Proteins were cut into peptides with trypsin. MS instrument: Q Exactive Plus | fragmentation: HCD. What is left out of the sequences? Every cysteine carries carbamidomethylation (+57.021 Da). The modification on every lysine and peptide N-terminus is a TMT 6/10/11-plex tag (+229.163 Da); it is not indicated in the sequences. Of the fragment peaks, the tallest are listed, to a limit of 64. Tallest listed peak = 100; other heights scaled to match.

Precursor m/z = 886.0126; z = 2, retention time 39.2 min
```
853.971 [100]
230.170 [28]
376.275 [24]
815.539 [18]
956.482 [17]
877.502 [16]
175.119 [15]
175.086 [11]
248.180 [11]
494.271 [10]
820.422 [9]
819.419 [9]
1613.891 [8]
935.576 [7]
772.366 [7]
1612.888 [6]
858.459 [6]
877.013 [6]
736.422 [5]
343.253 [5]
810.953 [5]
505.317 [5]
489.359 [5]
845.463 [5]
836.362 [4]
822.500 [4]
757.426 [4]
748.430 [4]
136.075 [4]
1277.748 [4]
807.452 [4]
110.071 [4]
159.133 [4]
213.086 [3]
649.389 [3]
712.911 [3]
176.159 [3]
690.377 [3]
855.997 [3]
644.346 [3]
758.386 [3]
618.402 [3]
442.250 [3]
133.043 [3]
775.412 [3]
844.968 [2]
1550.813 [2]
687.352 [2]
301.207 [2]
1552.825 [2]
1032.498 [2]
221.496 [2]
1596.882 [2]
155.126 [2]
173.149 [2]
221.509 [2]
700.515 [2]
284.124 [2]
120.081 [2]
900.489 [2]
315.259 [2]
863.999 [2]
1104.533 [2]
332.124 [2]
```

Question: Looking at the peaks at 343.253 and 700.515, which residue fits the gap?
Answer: The step is 357.262; lysine (K) with a TMT 6/10/11-plex tag has residue mass 357.258 and matches it.

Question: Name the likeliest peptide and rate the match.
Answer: LKDLGYEFATR [99%]

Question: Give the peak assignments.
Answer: 175.119 (y1 +R) | 494.271 (y4 +FAT) | 956.482 (y8) | 343.253 (b1 +L) | 700.515 (b2 +K) | 815.539 (b3 +D) | 1277.748 (b7) | 712.911 (b8 2+ +F) | 748.430 (b9 2+ +A) | 315.259 (a1) | 877.013 (parent-H2O 2+) | 877.502 (parent-NH3 2+) | 120.081 (immonium F) | 136.075 (immonium Y) | 230.170 (cleaved tag)

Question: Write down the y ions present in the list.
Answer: y1, y4 and y8.

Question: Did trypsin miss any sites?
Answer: The count is 1, after K2.

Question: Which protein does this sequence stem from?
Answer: DNA-directed RNA polymerase subunit beta' (rpoC, A0A6P1ZI03), residues 617 to 627.